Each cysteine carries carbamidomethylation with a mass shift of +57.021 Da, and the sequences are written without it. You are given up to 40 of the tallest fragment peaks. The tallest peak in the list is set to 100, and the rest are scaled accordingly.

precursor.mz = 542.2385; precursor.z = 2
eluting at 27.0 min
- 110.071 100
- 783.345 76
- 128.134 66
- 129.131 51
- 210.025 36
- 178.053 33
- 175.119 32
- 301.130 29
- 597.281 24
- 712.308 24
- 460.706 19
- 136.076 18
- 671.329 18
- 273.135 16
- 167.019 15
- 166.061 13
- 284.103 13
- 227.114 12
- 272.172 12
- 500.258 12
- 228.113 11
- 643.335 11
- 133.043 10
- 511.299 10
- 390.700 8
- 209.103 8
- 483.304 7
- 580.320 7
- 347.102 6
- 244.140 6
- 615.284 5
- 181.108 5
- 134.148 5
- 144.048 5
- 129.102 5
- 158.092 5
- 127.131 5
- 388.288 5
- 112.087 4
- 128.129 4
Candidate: YHADCYVR, 0.99
Mods: only the fixed ones
Elemental formula: C47H66N14O14S
Intensity explained: 50%
Organism: Mus musculus
Precursor neutral mass: 1082.462 Da
Peak assignments: 175.119 y1, 597.281 y4, 712.308 y5, 783.345 y6, 460.706 y7^2, 301.130 b2, 158.092 y1-NH3, 273.135 a2, 181.108 int(HA-CO), 209.103 int(HA), 347.102 int(ADC), 110.071 Imm-H, 112.087 Imm-R-NH3, 133.043 Imm-C(cam), 136.076 Imm-Y

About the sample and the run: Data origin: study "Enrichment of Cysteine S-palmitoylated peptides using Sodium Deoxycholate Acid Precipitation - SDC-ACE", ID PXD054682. The study's record names Acyrthosiphon pisum and Mus musculus. The sample: material: tissue membrane protein fraction (pooled TMT mix of six tissues); tmt channels: kidney, heart, brain, liver, brown adipose tissue, white adipose tissue (2 replicates each), tissue mixture; extract: SDC-ACE enriched de-palmitoylated peptides; method: TMTpro labelling, high pH RP fractionation, Orbitrap Exploris 480, HCD; fraction: high pH fraction 01. Digestion protease: trypsin. Peptide fragmentation: HCD.